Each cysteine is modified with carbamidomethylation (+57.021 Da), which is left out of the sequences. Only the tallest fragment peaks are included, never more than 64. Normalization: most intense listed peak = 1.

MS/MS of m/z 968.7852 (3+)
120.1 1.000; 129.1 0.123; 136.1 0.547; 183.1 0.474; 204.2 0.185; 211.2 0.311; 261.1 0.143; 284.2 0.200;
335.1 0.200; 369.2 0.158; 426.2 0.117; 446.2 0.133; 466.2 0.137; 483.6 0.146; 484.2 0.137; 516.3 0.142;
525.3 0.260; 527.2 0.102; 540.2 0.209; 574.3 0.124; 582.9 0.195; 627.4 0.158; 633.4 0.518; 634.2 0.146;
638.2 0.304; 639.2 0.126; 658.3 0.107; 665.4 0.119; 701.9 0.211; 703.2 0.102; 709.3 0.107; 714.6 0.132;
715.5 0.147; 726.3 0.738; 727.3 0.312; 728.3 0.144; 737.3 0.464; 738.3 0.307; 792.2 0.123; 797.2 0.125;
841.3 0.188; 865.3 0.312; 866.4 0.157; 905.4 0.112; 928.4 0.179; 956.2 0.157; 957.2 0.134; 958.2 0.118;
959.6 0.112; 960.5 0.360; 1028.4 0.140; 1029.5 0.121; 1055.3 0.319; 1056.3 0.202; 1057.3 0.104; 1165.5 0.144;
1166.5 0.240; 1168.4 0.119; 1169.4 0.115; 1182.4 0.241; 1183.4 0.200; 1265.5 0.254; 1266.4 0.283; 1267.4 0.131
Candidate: HGGLCLVQTTDFFYPIVDDPYMMGK
Assignment confidence: 99%
Close rivals: none in contention
Modifications: only the fixed ones | Molecular formula: C132H194N30O38S3 | Calculated mass: 2903.3332 Da | Explained intensity: 57% | Cleavages seen: 16 of 24 | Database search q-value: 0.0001 | From protein: Inactive selenide, water dikinase-like protein (Sps1, O18373) | Residues: 99-123 | Precursor neutral mass: 2903.334 Da
Fragment annotation: 120.1 imm(F), 129.1 y1-H2O, 136.1 imm(Y), 183.1 b4(2+), 204.2 y2, 335.1 y3, 369.2 b7(2+), 466.2 y4, 633.4 y11(2+), 638.2 b6, 639.2 b6 M+1, 665.4 b12(2+), 709.3 a7 or y6-NH3, 714.6 y12(2+), 726.3 y6, 727.3 y6 M+1, 737.3 b7, 841.3 y7, 865.3 b8, 866.4 b8 M+1, 956.2 y8, 1055.3 y9, 1056.3 y9 M+1, 1165.5 b11-NH3, 1168.4 y10, 1182.4 b11, 1183.4 b11 M+1, 1265.5 y11

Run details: The study's record names Drosophila melanogaster and Homo sapiens. Protease for the digest: trypsin. Which instrument? Orbitrap Fusion. Low-resolution MS/MS; allow 0.5 m/z on fragment masses.